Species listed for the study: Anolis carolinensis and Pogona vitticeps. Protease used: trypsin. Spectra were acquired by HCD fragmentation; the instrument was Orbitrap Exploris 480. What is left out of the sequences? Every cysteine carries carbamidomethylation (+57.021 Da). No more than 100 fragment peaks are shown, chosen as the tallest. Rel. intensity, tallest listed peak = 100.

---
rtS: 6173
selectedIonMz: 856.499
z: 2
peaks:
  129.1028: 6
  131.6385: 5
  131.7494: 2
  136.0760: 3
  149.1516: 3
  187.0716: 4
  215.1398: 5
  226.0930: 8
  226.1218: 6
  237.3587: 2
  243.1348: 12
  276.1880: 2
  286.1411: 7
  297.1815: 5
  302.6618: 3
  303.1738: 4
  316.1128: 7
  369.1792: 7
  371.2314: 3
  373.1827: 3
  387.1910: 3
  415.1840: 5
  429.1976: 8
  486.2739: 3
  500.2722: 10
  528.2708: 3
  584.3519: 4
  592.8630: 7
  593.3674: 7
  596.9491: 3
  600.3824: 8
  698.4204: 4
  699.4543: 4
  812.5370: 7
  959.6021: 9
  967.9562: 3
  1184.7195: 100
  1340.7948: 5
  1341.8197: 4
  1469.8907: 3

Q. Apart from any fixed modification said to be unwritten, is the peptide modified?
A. The answer is no.

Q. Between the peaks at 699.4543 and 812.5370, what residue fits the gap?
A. The gap is 113.0827, which matches leucine or isoleucine (L/I), residue mass 113.0841.

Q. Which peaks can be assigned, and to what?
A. 187.0716 [internal EG] | 215.1398 [a2] | 243.1348 [b2] | 286.1411 [internal EGV] | 303.1738 [y3] | 316.1128 [internal EEG] | 415.1840 [internal EEGV] | 429.1976 [b4] | 486.2739 [internal PQFL] | 500.2722 [a5] | 528.2708 [b5] | 584.3519 [y11-NH3++] | 592.8630 [y11++] | 593.3674 [y11++ iso1] | 600.3824 [y6] | 698.4204 [internal PQFLVL] | 699.4543 [y7] | 812.5370 [y8] | 959.6021 [y9] | 1184.7195 [y11] | 1340.7948 [y13]

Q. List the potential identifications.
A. IEEGVPQFLVLLAAGR (high)